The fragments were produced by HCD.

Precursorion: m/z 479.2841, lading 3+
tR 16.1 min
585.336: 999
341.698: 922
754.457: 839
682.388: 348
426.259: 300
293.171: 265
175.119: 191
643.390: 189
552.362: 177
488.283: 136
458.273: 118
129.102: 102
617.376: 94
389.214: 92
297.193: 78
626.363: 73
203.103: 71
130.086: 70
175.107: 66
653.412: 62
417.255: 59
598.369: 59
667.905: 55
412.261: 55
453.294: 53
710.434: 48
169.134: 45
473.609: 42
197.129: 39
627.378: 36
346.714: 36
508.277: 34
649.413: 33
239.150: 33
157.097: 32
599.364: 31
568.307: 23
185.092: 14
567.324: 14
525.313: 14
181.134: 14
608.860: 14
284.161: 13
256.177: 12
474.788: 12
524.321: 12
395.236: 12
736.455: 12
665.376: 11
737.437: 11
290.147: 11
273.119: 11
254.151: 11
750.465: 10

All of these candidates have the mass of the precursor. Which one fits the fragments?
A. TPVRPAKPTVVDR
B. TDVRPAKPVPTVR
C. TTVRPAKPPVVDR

The peptide is TTVRPAKPPVVDR (C). The matched b and y ions number 8 for A, 2 for B and 17 for C.

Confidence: 99%
Peaks accounted for: 169.134 int(PV-CO), 175.107 a2, 175.119 y1, 185.092 b2-H2O, 197.129 int(PV), 203.103 b2, 256.177 int(VR), 273.119 y2-NH3, 284.161 b3-H2O, 290.147 y2, 293.171 y5^2, 297.193 int(PAK), 341.698 y6^2, 389.214 y3, 417.255 b8-H2O^2, 426.259 b8^2, 453.294 int(RPAK), 458.273 b4, 473.609 precursor-NH3^3, 474.788 b9^2, 488.283 y4, 508.277 int(PPVVD), 524.321 b10^2, 567.324 y5-H2O, 568.307 y5-NH3, 585.336 y5, 598.369 a6, 608.860 y11-NH3^2, 617.376 y11^2, 626.363 b6, 667.905 y12^2, 682.388 y6, 737.437 b7-NH3, 754.457 b7